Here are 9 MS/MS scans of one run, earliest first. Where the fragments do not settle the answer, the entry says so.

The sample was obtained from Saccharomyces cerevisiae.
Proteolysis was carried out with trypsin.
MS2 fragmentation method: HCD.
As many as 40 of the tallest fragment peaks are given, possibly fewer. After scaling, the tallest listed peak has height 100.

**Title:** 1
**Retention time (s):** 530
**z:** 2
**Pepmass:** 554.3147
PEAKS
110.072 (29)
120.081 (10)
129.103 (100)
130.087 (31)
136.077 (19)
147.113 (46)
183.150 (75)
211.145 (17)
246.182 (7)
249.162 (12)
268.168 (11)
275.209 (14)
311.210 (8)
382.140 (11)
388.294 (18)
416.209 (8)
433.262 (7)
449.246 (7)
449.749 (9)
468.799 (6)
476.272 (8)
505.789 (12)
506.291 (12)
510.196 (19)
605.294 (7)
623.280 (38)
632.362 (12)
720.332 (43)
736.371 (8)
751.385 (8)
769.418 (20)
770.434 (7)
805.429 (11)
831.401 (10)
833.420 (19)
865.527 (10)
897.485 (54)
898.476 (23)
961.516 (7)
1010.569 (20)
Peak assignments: 147.113 [y1]; 275.209 [y2]; 388.294 [y3]; 632.362 [y5]; 769.418 [y6]; 897.485 [y8]; 449.246 [y8 2+]; 1010.569 [y9]; 505.789 [y9 2+]; 211.145 [b2]; 268.168 [b3]; 720.332 [b7]; 833.420 [b8]; 961.516 [b9]; 129.103 [y1-H2O]; 130.087 [y1-NH3]; 183.150 [a2]; 805.429 [a8]; 382.140 [HED internal]; 110.072 [H immonium]; 506.291 [y9 2+ 13C]
ID: PLGAHEDIKK
Probability: 0.99
Observed mass: 1106.615 Da; Cleavage: one end was not made by the enzyme; Residues the ladder does not order: E6-D7

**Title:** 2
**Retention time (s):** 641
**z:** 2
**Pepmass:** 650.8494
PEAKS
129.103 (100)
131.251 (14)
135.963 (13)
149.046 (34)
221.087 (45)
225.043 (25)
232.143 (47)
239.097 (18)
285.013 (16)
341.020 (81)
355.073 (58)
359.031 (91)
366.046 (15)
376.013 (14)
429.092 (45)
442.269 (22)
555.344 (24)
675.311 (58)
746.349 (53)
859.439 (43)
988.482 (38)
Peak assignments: 232.143 [y2]; 675.311 [y7]; 746.349 [y8]; 859.439 [y9]; 988.482 [y10]; 442.269 [b4]; 555.344 [b5]
ID: ALKEIAPSGSN[+0.9840]GR
Probability: 0.90
Observed mass: 1299.684 Da; Residues the ladder does not order: A1-K3, P7-N11, G12-R13

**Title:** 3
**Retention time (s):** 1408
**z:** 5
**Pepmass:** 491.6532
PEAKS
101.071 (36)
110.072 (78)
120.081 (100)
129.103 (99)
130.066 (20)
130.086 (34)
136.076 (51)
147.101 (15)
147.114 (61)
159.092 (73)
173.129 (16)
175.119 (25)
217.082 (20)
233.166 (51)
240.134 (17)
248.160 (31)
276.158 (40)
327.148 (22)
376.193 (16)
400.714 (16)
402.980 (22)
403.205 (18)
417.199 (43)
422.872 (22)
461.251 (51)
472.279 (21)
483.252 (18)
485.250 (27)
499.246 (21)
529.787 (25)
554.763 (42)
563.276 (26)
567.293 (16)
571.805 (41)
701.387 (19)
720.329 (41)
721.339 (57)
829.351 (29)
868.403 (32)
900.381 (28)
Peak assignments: 147.114 [y1]; 248.160 [y2]; 701.387 [y6]; 571.805 [y10 2+]; 499.246 [b8 2+]; 563.276 [b9 2+]; 129.103 [y1-H2O]; 130.086 [y1-NH3]; 472.279 [y4-NH3]; 567.293 [b5-NH3]; 417.199 [b7-NH3 2+]; 554.763 [b9-NH3 2+]; 868.403 [b14-NH3 2+]; 101.071 [Q immonium]; 110.072 [H immonium]; 120.081 [F immonium]; 159.092 [W immonium]
ID: KRPSDEHFQWPEKSPDQITK via the M+1 peak
Probability: 0.90
Observed mass: 2453.230 Da (M+1 peak); Residues the ladder does not order: K1-F8, P11-S14, P15-I18

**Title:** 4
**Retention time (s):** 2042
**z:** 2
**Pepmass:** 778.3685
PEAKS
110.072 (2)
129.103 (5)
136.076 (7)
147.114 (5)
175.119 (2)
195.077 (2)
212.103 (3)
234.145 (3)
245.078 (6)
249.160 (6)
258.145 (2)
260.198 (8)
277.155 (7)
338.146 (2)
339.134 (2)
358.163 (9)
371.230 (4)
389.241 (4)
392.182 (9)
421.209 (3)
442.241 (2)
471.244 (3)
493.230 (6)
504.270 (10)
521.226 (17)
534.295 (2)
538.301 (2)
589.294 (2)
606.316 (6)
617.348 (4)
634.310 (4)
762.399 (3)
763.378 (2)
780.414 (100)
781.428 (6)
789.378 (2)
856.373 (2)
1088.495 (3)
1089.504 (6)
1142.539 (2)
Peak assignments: 147.114 [y1]; 234.145 [y2]; 212.103 [b2]; 129.103 [y1-H2O]; 195.077 [b2-NH3]; 338.146 [b4-H2O]; 339.134 [b4-NH3]
ID: NPSGLPDSPLN[+0.9840]DNSK
Probability: 0.15
Competing matches: NPSGLPDSPLNDN[+0.9840]SK, 0.15
Positional isomers that this scan does not fully resolve.
Observed mass: 1554.722 Da

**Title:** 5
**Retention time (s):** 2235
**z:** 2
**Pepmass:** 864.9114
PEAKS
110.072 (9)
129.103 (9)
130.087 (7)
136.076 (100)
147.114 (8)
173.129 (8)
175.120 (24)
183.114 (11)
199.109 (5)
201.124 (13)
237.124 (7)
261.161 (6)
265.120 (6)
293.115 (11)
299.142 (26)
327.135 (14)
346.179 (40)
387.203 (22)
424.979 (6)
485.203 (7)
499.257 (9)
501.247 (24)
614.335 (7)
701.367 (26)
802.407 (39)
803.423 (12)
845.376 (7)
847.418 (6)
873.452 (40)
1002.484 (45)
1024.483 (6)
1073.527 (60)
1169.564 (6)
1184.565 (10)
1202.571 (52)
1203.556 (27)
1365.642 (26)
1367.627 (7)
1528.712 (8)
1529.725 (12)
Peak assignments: 175.120 [y1]; 387.203 [y3]; 501.247 [y4]; 614.335 [y5]; 701.367 [y6]; 802.407 [y7]; 873.452 [y8]; 1002.484 [y9]; 1073.527 [y10]; 1202.571 [y11]; 1365.642 [y12]; 1528.712 [y13]; 201.124 [b2]; 1184.565 [y11-H2O]; 183.114 [b2-H2O]; 346.179 [b3-H2O]; 173.129 [a2]; 237.124 [TY-CO internal]; 265.120 [TY internal]; 293.115 [YE internal]; 299.142 [YY-CO internal]; 327.135 [YY internal]; 136.076 [Y immonium]; 1529.725 [y13 13C]
ID: VTYYEAEATSINPDR
Probability: 0.99
Observed mass: 1727.808 Da; Cleavage: one end was not made by the enzyme; Residues the ladder does not order: V1-T2, P13-D14

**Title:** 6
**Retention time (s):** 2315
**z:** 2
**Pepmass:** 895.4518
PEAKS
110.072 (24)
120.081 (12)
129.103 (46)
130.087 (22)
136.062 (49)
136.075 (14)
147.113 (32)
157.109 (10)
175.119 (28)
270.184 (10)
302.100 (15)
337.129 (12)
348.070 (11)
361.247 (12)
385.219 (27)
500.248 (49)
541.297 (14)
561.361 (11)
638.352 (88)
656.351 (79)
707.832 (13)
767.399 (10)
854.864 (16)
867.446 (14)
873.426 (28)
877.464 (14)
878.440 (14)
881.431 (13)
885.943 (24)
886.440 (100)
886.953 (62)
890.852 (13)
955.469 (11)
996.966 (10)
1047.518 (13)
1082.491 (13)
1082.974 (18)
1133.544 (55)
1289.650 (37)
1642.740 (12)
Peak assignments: 175.119 [y1]; 656.351 [y6]; 1047.518 [y9]; 1289.650 [y11]; 385.219 [b3]; 500.248 [b4]; 1133.544 [b9]; 707.832 [b12 2+]; 157.109 [y1-H2O]; 885.943 [precursor-H2O 2+]; 886.440 [precursor-NH3 2+]; 110.072 [H immonium]; 136.075 [Y immonium]
ID: RLDDLEYIDSHGISR via the M+1 peak
Probability: 0.85
Observed mass: 1788.889 Da (M+1 peak); Residues the ladder does not order: R1-D3, L5-E6, Y7-D9, S10-G12, I13-S14

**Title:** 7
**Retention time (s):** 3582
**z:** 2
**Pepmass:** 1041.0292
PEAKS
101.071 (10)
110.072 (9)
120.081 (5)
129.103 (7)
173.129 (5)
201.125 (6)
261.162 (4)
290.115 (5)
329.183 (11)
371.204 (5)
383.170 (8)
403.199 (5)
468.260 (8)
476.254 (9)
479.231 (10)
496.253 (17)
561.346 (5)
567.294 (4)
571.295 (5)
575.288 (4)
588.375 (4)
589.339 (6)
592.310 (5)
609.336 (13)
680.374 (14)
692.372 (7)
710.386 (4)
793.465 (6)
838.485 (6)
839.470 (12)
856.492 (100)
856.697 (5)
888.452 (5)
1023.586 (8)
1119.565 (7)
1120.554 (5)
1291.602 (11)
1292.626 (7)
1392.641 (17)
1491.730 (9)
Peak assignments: 371.204 [y3]; 571.295 [y5]; 888.452 [y8]; 1119.565 [y11]; 1291.602 [y13]; 1392.641 [y14]; 1491.730 [y15]; 201.125 [b2]; 329.183 [b3]; 476.254 [b4]; 589.339 [b5]; 129.103 [y1-H2O]; 173.129 [a2]; 561.346 [a5]; 101.071 [Q immonium]; 110.072 [H immonium]; 120.081 [F immonium]
ID: SLQFLVTGN[+0.9840]GSSGFLAEHSK via the M+1 peak
Probability: 0.85
Observed mass: 2080.044 Da (M+1 peak); Residues the ladder does not order: S1-L2, G8-N9, G10-S12, G13-L15, A16-E17, H18-K20

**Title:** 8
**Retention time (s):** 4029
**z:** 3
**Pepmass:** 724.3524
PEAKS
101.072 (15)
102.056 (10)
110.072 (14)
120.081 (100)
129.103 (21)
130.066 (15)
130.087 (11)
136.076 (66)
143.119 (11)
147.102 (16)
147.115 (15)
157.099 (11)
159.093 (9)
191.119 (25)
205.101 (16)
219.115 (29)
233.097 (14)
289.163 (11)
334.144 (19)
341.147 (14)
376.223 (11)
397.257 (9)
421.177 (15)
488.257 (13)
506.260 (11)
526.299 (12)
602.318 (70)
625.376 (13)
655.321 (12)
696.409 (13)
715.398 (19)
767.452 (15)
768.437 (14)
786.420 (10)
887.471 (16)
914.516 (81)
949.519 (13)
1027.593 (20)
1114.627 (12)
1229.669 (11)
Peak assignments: 147.115 [y1]; 376.223 [y3]; 602.318 [y5]; 715.398 [y6]; 949.519 [y8]; 233.097 [b2]; 334.144 [b3]; 129.103 [y1-H2O]; 130.087 [y1-NH3]; 205.101 [a2]; 341.147 [PDQ internal]; 101.072 [Q immonium]; 102.056 [E immonium]; 120.081 [F immonium]; 136.076 [Y immonium]
ID: TMTPDQIAAYESFIPETQK via the M+1 peak
Probability: 0.85
Competing matches: TMTPDQ[+0.9840]IAAYESFIPETQK, 0.05
A deamidated peptide is hard to tell from a heavier isotope of the unmodified one.
Observed mass: 2170.035 Da (M+1 peak); Residues the ladder does not order: T1-M2, P4-E11, S12-F13, P15-E16, T17-Q18

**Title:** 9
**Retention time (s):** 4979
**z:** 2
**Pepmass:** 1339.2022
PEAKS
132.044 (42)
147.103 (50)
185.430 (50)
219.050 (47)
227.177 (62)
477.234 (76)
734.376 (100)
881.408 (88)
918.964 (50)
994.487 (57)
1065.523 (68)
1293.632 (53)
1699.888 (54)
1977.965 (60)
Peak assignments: 477.234 [y4]; 734.376 [y7]; 881.408 [y8]; 994.487 [y9]; 1065.523 [y10]; 1293.632 [y12]; 1977.965 [y18]; 227.177 [b2]
ID: LLLSGNTTLQTQINNAIM[+15.9949]GSLSNEK via the M+1 peak
Probability: 0.75
Competing matches: LLLSGN[+0.9840]TTLQTQINNAIM[+15.9949]GSLSNEK, 0.10
A deamidated peptide is hard to tell from a heavier isotope of the unmodified one.
Observed mass: 2676.390 Da (M+1 peak)